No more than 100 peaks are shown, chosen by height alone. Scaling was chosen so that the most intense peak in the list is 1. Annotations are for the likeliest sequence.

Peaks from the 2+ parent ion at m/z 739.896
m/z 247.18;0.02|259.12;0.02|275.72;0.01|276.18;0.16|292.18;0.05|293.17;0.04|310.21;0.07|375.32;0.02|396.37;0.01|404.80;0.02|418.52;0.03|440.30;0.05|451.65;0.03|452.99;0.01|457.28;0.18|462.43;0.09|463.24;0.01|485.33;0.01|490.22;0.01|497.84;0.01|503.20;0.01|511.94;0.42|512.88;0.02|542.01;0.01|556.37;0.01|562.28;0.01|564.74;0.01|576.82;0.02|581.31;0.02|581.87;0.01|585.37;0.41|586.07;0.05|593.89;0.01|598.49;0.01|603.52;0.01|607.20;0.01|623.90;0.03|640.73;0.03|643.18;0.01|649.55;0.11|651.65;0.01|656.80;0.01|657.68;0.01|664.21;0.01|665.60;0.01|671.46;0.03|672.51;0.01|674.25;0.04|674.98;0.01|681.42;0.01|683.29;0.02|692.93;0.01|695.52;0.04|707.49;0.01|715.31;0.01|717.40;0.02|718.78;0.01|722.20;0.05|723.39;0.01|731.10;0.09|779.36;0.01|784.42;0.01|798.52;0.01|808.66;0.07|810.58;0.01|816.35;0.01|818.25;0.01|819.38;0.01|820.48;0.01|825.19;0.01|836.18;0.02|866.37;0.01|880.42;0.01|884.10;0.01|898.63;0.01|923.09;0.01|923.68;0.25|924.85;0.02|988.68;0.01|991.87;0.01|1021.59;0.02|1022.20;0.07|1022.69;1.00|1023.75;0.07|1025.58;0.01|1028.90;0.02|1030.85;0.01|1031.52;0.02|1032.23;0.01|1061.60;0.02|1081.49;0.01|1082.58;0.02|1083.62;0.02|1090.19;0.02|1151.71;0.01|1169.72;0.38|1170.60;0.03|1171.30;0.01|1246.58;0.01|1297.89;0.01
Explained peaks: 292.18 y2-18, 310.21 y2, 418.52 b1, 440.30 y3-17, 457.28 y3, 671.46 y5, 672.51 y5 isotope, 695.52 b3, 731.10 parent-18^2, 808.66 b4, 923.68 b5, 924.85 b5 isotope, 1022.69 b6, 1023.75 b6 isotope, 1061.60 y8, 1169.72 b7, 1170.60 b7 isotope
Putative peptide: (+304.21)-LYNLDVFQY
Confidence: very strong
PTMs: a TMTpro tag on the N-terminus
Explained intensity: 51%
Cleavages seen: 6 of 8
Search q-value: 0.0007
Observed mass: 1477.777 Da
Termini: one end was not made by the enzyme
Stretches of unproven order: Y2-N3, Q8-Y9

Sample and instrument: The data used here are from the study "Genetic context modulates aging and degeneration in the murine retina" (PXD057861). The sample derives from Mus musculus. Sample conditions: material: retina; mixed conditions: nine mouse strains at 4, 12 and 18 months, both sexes, plus pooled carrier channel. Cleaved with trypsin. Measured on Orbitrap Eclipse (CID). Fragment m/z values are accurate only to about 0.5.